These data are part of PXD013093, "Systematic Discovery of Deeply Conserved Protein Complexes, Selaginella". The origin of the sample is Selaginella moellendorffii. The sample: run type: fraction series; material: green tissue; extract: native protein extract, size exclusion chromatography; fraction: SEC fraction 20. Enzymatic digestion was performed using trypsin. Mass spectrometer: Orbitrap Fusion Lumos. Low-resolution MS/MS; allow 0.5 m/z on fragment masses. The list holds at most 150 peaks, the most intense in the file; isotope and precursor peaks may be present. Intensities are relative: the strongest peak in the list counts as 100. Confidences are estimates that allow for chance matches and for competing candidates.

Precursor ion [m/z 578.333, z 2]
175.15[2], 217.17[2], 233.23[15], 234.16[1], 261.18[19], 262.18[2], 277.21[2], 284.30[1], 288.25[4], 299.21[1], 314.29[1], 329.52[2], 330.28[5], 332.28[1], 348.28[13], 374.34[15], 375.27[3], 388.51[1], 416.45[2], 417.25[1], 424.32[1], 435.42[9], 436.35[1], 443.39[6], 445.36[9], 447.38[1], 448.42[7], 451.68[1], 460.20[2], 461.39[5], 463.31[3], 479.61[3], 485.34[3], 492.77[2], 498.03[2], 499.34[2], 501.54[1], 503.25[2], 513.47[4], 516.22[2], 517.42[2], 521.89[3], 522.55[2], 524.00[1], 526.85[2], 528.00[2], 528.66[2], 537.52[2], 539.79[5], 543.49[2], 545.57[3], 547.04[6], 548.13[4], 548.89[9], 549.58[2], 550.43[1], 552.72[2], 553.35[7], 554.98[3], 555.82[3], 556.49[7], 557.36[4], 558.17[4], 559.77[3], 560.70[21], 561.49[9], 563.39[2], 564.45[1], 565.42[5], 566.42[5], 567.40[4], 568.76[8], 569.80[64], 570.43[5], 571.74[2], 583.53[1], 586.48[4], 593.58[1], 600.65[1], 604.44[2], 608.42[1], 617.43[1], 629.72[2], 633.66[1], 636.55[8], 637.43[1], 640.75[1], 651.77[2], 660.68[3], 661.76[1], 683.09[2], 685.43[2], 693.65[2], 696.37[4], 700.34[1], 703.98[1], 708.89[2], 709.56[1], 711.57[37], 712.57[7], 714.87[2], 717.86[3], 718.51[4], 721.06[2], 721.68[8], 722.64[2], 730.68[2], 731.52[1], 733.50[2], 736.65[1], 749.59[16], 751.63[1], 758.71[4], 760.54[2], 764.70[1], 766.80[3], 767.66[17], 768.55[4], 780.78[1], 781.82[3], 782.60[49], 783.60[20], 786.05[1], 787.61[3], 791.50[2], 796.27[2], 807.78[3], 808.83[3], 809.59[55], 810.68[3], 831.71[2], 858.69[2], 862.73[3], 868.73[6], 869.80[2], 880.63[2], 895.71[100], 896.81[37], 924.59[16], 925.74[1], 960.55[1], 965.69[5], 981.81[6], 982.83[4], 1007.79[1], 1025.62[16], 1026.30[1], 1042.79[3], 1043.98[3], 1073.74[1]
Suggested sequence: LFLAEFFLR (confident, 99%)
Mods: none
Explained intensity: 51%
From protein: etheroleic acid synthase (CYP74J1, D8T6U4)
Protein's organism: Selaginella moellendorffii
Measured neutral mass: 1154.651 Da
Annotated peaks:
288.25,y2
435.42,y3
711.57,y5
782.60,y6
895.71,y7
1042.79,y8
261.18,b2
374.34,b3
445.36,b4
721.68,b6
868.73,b7
981.81,b8
565.42,y4-NH3
1025.62,y8-NH3
556.49,b5-H2O
233.23,a2
569.80,p-H2O 2+
375.27,b3 iso1
436.35,y3 iso1
557.36,b5-H2O iso1
712.57,y5 iso1
722.64,b6 iso1
783.60,y6 iso1
869.80,b7 iso1
896.81,y7 iso1
982.83,b8 iso1